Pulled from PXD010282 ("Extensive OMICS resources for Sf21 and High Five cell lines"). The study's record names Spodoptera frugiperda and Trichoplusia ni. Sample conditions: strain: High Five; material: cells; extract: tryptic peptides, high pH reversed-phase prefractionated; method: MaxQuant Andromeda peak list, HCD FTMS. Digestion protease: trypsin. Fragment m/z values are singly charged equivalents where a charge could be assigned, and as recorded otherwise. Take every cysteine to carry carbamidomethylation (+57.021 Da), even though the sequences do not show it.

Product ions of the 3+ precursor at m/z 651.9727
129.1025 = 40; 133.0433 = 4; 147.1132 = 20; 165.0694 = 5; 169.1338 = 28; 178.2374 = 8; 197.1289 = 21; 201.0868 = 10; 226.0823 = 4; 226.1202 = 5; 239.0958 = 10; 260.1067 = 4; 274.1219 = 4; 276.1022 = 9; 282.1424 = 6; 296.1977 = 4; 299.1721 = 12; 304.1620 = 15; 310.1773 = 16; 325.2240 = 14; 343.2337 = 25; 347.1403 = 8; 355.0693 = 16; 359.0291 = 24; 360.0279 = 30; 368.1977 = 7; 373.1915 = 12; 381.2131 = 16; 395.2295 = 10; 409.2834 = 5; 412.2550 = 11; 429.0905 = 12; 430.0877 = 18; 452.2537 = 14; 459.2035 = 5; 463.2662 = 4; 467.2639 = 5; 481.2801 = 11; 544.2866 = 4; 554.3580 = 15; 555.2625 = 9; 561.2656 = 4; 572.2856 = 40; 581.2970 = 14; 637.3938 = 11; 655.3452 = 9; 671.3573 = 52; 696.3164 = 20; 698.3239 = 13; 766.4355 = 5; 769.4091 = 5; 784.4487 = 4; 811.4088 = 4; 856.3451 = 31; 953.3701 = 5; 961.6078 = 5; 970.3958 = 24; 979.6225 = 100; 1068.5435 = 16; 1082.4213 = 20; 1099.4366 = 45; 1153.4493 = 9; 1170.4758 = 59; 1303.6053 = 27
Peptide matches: {"QAVLCVLAENCDEAAYK": "confident"}
Error: -0.5 ppm | Bonds covered: 14 of 16 | Stretches of unproven order: Q1-V3
What each peak is: 129.1025 y1-H2O, 133.0433 C(cam) immonium, 147.1132 y1, 201.0868 internal-AE, 260.1067 internal-CV, 274.1219 internal-LC, 282.1424 b3-NH3, 299.1721 b3, 310.1773 y2, 373.1915 internal-VLC, 381.2131 y3, 395.2295 b4-NH3, 412.2550 b4, 452.2537 y4, 555.2625 b5-NH3, 572.2856 b5, 581.2970 y5, 671.3573 b6, 696.3164 y6, 766.4355 b7-H2O, 784.4487 b7, 856.3451 y7, 953.3701 y8-NH3, 970.3958 y8, 1082.4213 y9-NH3, 1099.4366 y9, 1153.4493 y10-NH3, 1170.4758 y10